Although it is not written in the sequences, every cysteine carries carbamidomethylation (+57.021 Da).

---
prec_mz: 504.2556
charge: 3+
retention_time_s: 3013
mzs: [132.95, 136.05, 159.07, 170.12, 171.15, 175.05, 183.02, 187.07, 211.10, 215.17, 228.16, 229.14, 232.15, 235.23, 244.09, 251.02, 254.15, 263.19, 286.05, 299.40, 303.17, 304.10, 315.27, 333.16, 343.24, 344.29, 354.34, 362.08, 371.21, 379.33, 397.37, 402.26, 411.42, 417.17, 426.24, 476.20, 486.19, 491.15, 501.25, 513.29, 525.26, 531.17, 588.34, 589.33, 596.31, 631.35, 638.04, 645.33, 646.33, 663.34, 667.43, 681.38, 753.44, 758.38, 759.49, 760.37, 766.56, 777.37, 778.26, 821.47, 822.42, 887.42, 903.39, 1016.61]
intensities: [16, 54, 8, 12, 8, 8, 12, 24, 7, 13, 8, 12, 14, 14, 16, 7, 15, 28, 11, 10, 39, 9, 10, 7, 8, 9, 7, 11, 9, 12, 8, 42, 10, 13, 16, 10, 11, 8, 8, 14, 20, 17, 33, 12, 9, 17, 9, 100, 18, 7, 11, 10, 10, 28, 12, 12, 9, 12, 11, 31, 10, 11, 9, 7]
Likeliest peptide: VYFDVEIGGEVAGR, probability 99%
Chemical formula: C68H103N17O22
Precursor error: -0.9 ppm
Precursor neutral mass: 1509.745 Da
Stretches of unproven order: V1-Y2, F3-D4
Fragment ions: 175.05 y1 | 232.15 y2 | 303.17 y3 | 402.26 y4 | 531.17 y5 | 588.34 y6 | 645.33 y7 | 758.38 y8 | 887.42 y9 | 263.19 b2 | 525.26 b4 | 753.44 b6 | 513.29 y5-H2O | 631.35 b12-H2O++ | 235.23 a2 | 136.05 Y immonium | 589.33 y6 13C | 646.33 y7 13C | 759.49 y8 13C

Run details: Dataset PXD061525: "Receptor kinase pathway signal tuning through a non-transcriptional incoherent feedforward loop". Organism of origin: Arabidopsis thaliana. Experimental condition: treatment: CLE45 peptide; material: roots; dose: 20 nM; time: 3 h treatment; extract: anti-GFP immunoprecipitate, gel lane 15-250 kDa. Digestion: trypsin. Analysis was carried out on Orbitrap Fusion. Low-resolution MS/MS; allow 0.5 m/z on fragment masses.